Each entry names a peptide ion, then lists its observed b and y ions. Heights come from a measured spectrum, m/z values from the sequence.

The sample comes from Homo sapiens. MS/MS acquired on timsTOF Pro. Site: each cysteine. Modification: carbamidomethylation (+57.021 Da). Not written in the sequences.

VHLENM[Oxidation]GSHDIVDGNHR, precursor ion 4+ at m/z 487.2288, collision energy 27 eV
m/z 237.135 (I 18) = b2
m/z 242.125 (I 25) = y4(2+)
m/z 299.638 (I 18) = y5(2+)
m/z 312.178 (I 35) = y2
m/z 349.172 (I 18) = y6(2+)
m/z 350.219 (I 30) = b3
m/z 370.673 (I 15) = b6(2+)
m/z 426.221 (I 21) = y3
m/z 463.228 (I 12) = y8(2+)
m/z 479.261 (I 12) = b4
m/z 483.242 (I 81) = y4
m/z 511.230 (I 8) = b9(2+)
m/z 531.757 (I 28) = y9(2+)
m/z 568.743 (I 28) = b10(2+)
m/z 575.273 (I 5) = y10(2+)
m/z 593.304 (I 21) = b5
m/z 598.269 (I 100) = y5
m/z 603.784 (I 19) = y11(2+)
m/z 625.285 (I 26) = b11(2+)
m/z 674.819 (I 13) = b12(2+)
m/z 677.302 (I 5) = y12(2+)
m/z 697.338 (I 45) = y6
m/z 732.333 (I 9) = b13(2+)
m/z 734.323 (I 20) = y13(2+)
m/z 740.340 (I 21) = b6
m/z 798.845 (I 5) = y14(2+)
m/z 810.422 (I 30) = y7
m/z 884.393 (I 5) = b8
m/z 925.449 (I 16) = y8
m/z 1062.508 (I 9) = y9
m/z 1149.540 (I 13) = y10
m/z 1206.561 (I 7) = y11

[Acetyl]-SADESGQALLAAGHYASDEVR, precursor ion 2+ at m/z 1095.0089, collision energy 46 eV
m/z 274.187 (I 100) = y2
m/z 316.114 (I 43) = b3
m/z 403.230 (I 23) = y3
m/z 445.157 (I 91) = b4
m/z 605.289 (I 49) = y5
m/z 676.326 (I 62) = y6
m/z 717.269 (I 43) = b7
m/z 788.306 (I 97) = b8
m/z 839.389 (I 38) = y7
m/z 901.390 (I 66) = b9
m/z 1014.474 (I 31) = b10
m/z 1033.470 (I 34) = y9
m/z 1085.511 (I 38) = b11
m/z 1175.544 (I 25) = y11
m/z 1288.628 (I 45) = y12

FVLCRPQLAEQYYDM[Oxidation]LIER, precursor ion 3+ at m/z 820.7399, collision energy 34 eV
m/z 247.144 (I 95) = b2
m/z 304.162 (I 81) = y2
m/z 360.228 (I 28) = b3
m/z 417.246 (I 87) = y3
m/z 451.239 (I 72) = b7(2+)
m/z 478.231 (I 57) = y7(2+)
m/z 507.781 (I 82) = b8(2+)
m/z 520.259 (I 40) = b4
m/z 530.330 (I 76) = y4
m/z 543.300 (I 60) = b9(2+)
m/z 559.763 (I 59) = y8(2+)
m/z 607.821 (I 57) = b10(2+)
m/z 623.792 (I 100) = y9(2+)
m/z 671.850 (I 96) = b11(2+)
m/z 676.360 (I 10) = b5
m/z 677.365 (I 70) = y5
m/z 688.314 (I 48) = y10(2+)
m/z 723.832 (I 38) = y11(2+)
m/z 753.382 (I 53) = b12(2+)
m/z 773.413 (I 8) = b6
m/z 780.374 (I 22) = y12(2+)
m/z 792.392 (I 83) = y6
m/z 834.914 (I 44) = b13(2+)
m/z 892.427 (I 47) = b14(2+)
m/z 892.930 (I 48) = y14(2+)
m/z 901.471 (I 64) = b7
m/z 955.455 (I 58) = y7
m/z 965.945 (I 42) = b15(2+)
m/z 970.980 (I 94) = y15(2+)
m/z 1014.555 (I 18) = b8
m/z 1022.487 (I 82) = b16(2+)
m/z 1050.996 (I 19) = y16(2+)
m/z 1085.592 (I 34) = b9
m/z 1107.538 (I 84) = y17(2+)
m/z 1118.519 (I 58) = y8
m/z 1157.072 (I 41) = y18(2+)
m/z 1214.635 (I 34) = b10
m/z 1246.577 (I 21) = y9
m/z 1375.620 (I 18) = y10
m/z 1446.657 (I 38) = y11

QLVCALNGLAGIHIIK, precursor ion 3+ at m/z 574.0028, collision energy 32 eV
m/z 341.218 (I 59) = b3
m/z 373.281 (I 36) = y3
m/z 376.245 (I 88) = y7(2+)
m/z 501.249 (I 43) = b4
m/z 510.340 (I 42) = y4
m/z 572.286 (I 56) = b5
m/z 574.861 (I 100) = y11(2+)
m/z 610.380 (I 32) = y12(2+)
m/z 623.424 (I 9) = y5
m/z 680.445 (I 47) = y6
m/z 685.370 (I 21) = b6
m/z 751.482 (I 61) = y7
m/z 864.567 (I 65) = y8
m/z 921.588 (I 14) = y9
m/z 1035.631 (I 39) = y10

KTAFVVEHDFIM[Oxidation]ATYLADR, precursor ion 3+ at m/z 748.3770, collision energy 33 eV
m/z 230.150 (I 44) = b2
m/z 301.187 (I 45) = b3
m/z 448.255 (I 36) = b4
m/z 456.751 (I 54) = b8(2+)
m/z 474.267 (I 47) = y4
m/z 478.729 (I 67) = y8(2+)
m/z 514.264 (I 37) = b9(2+)
m/z 535.271 (I 54) = y9(2+)
m/z 547.324 (I 31) = b5
m/z 587.798 (I 85) = b10(2+)
m/z 608.805 (I 60) = y10(2+)
m/z 637.330 (I 7) = y5
m/z 644.340 (I 67) = b11(2+)
m/z 717.858 (I 22) = b12(2+)
m/z 734.848 (I 100) = y12(2+)
m/z 738.378 (I 26) = y6
m/z 753.377 (I 49) = b13(2+)
m/z 775.435 (I 35) = b7
m/z 799.369 (I 33) = y13(2+)
m/z 803.900 (I 8) = b14(2+)
m/z 809.415 (I 26) = y7
m/z 848.904 (I 31) = y14(2+)
m/z 885.432 (I 24) = b15(2+)
m/z 898.438 (I 53) = y15(2+)
m/z 912.494 (I 26) = b8
m/z 941.974 (I 52) = b16(2+)
m/z 956.451 (I 42) = y8
m/z 977.493 (I 62) = b17(2+)
m/z 1007.491 (I 44) = y17(2+)
m/z 1035.006 (I 47) = b18(2+)
m/z 1058.014 (I 31) = y18(2+)
m/z 1069.535 (I 45) = y9
m/z 1216.603 (I 26) = y10

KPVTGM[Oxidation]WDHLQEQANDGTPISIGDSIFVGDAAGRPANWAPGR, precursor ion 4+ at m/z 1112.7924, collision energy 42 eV
m/z 630.328 (I 77) = b6
m/z 655.322 (I 55) = b11(2+)
m/z 719.843 (I 100) = b12(2+)
m/z 783.872 (I 31) = b13(2+)
m/z 819.391 (I 74) = b14(2+)
m/z 876.412 (I 82) = b15(2+)
m/z 931.434 (I 51) = b8
m/z 933.926 (I 83) = b16(2+)
m/z 1007.498 (I 61) = y20(2+)
m/z 1012.960 (I 49) = b18(2+)
m/z 1061.487 (I 45) = b19(2+)
m/z 1064.040 (I 34) = y21(2+)
m/z 1068.493 (I 45) = b9
m/z 1107.556 (I 56) = y22(2+)
m/z 1181.577 (I 77) = b10
m/z 1212.625 (I 82) = y24(2+)
m/z 1218.087 (I 45) = b22(2+)
m/z 1246.597 (I 68) = b23(2+)
m/z 1263.148 (I 90) = y25(2+)
m/z 1291.659 (I 68) = y26(2+)
m/z 1338.666 (I 19) = y13
m/z 1570.263 (I 36) = y31(2+)

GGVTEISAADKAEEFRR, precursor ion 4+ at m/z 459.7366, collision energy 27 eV
m/z 304.169 (I 35) = y4(2+)
m/z 315.166 (I 17) = b4
m/z 404.209 (I 69) = y6(2+)
m/z 468.257 (I 92) = y7(2+)
m/z 478.288 (I 25) = y3
m/z 525.770 (I 46) = y8(2+)
m/z 561.289 (I 37) = y9(2+)
m/z 596.807 (I 49) = y10(2+)
m/z 607.331 (I 47) = y4
m/z 640.323 (I 100) = y11(2+)
m/z 696.865 (I 85) = y12(2+)
m/z 753.360 (I 57) = b15(2+)
m/z 761.386 (I 46) = y13(2+)
m/z 807.411 (I 21) = y6
m/z 811.910 (I 13) = y14(2+)
m/z 935.506 (I 35) = y7
m/z 1279.639 (I 29) = y11

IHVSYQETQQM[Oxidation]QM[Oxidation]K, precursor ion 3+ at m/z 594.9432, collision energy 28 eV
m/z 251.150 (I 39) = b2
m/z 294.148 (I 57) = y2
m/z 300.661 (I 22) = b5(2+)
m/z 349.154 (I 32) = y5(2+)
m/z 350.219 (I 60) = b3
m/z 364.690 (I 37) = b6(2+)
m/z 413.183 (I 33) = y6(2+)
m/z 422.207 (I 21) = y3
m/z 429.211 (I 45) = b7(2+)
m/z 437.251 (I 25) = b4
m/z 463.707 (I 37) = y7(2+)
m/z 479.735 (I 5) = b8(2+)
m/z 543.764 (I 17) = b9(2+)
m/z 569.242 (I 36) = y4
m/z 592.258 (I 6) = y9(2+)
m/z 600.314 (I 57) = b5
m/z 607.794 (I 23) = b10(2+)
m/z 673.789 (I 44) = y10(2+)
m/z 697.301 (I 61) = y5
m/z 717.305 (I 31) = y11(2+)
m/z 728.373 (I 100) = b6
m/z 745.341 (I 31) = b12(2+)
m/z 818.858 (I 28) = b13(2+)
m/z 825.359 (I 47) = y6
m/z 857.415 (I 54) = b7
m/z 926.407 (I 5) = y7
m/z 958.463 (I 21) = b8
m/z 1055.450 (I 5) = y8
m/z 1086.521 (I 39) = b9
m/z 1214.580 (I 24) = b10

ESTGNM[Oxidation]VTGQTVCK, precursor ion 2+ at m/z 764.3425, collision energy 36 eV
m/z 307.143 (I 74) = y2
m/z 318.130 (I 36) = b3
m/z 406.212 (I 59) = y3
m/z 489.194 (I 13) = b5
m/z 507.260 (I 100) = y4
m/z 635.318 (I 32) = y5
m/z 636.229 (I 32) = b6
m/z 692.340 (I 49) = y6
m/z 735.298 (I 24) = b7
m/z 793.387 (I 55) = y7
m/z 836.345 (I 38) = b8
m/z 892.456 (I 62) = y8
m/z 893.367 (I 7) = b9
m/z 1021.425 (I 28) = b10
m/z 1039.491 (I 21) = y9
m/z 1122.473 (I 6) = b11
m/z 1153.534 (I 23) = y10
m/z 1210.555 (I 13) = y11
m/z 1311.603 (I 13) = y12